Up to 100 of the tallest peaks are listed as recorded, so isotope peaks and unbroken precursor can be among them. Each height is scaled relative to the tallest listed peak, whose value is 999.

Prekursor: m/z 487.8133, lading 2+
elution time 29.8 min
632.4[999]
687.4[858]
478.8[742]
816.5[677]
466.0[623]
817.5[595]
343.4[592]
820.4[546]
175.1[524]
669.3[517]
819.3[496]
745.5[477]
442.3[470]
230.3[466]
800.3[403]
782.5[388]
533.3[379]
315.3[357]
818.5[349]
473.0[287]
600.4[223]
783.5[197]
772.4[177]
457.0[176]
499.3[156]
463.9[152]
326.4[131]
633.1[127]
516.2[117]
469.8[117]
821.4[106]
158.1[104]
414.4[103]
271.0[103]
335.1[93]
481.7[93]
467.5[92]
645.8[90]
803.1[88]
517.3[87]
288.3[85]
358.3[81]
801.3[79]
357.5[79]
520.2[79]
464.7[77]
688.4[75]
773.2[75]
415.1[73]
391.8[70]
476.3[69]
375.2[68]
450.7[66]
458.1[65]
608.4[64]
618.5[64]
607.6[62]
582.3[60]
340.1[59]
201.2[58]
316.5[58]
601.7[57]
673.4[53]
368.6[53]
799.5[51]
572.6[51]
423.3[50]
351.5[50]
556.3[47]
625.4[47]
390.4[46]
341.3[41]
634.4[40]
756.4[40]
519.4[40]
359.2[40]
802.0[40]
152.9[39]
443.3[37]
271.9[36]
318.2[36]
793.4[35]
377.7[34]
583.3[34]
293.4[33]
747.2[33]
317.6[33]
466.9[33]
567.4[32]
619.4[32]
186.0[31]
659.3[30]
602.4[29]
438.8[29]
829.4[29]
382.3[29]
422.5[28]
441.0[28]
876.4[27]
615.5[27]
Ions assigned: y1 +R (175.1), y2 +L (288.3), y3 +S (375.2), y4 +T (476.3), y5 +G (533.3), y6 +V (632.4), b1 +[TMT6plex]-L (343.4), b2 +V (442.3), b3 +G (499.3), b4 +T (600.4), b5 +S (687.4), y1-NH3 (158.1), y3-NH3 (358.3), y5-NH3 (516.2), b4-H2O (582.3), b6-H2O (782.5), a1 (315.3), a2 (414.4), prec-H2O²⁺ (478.8), b2 iso1 (443.3), b5 iso1 (688.4), b6-H2O iso1 (783.5)
Candidate peptides:
* [TMT6plex]-LVGTSLR	98%
Molecular formula: C40[13C]4H80N11[15N]O12 | Calculated mass: 973.6123 Da | Precursor mass error: -0.3 ppm | Backbone bonds with an ion: 6 of 6 | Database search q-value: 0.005 | Taxon: Mus musculus | Observed mass: 973.612 Da | Residues the ladder does not order: none

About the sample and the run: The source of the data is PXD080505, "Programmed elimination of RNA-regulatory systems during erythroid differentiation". Organisms in this study: Homo sapiens and Mus musculus. Sample conditions: material: sorted blood reticulocytes; method: TMT multiplexed, SPS-MS3 with FAIMS; fraction: BPRP fraction 12. Peptides were generated by digestion with trypsin. MS/MS fragmentation: CID. The fragment scans are low resolution (about ±0.5 m/z).